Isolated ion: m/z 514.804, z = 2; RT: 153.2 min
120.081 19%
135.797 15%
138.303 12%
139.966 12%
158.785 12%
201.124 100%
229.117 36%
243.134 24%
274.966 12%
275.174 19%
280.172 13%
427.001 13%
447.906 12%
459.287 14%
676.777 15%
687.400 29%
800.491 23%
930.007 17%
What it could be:
- DILEVIAAGK: fairly confident, 90%
Modifications: none; Chemical formula: C46H81N11O15; Calculated mass: 1027.5914 Da; Explained intensity: 62%; Stretches of unproven order: D1-I2, E4-V5, I6-A7, A8-K10
Explained peaks: {"275.174": "y3", "459.287": "y5", "687.400": "y7", "800.491": "y8", "229.117": "b2", "201.124": "a2", "243.134": "int(LE)"}

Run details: The biological source of the sample is Physcomitrium patens. 15N metabolic labelling of protonema, mill homogenisation, SDS extraction, FASP tryptic digestion; nanoLC C18 50 cm gradient on Q Exactive Plus, positive mode, top-12 HCD data-dependent acquisition. Sample details: material: protonema; treatment: high light; time: 1 h; mixed genotypes: wild type background (plastid roGFP2 sensor line) and gr1 knockout. The protein sample was treated with trypsin for digestion. Fragmentation was carried out by HCD.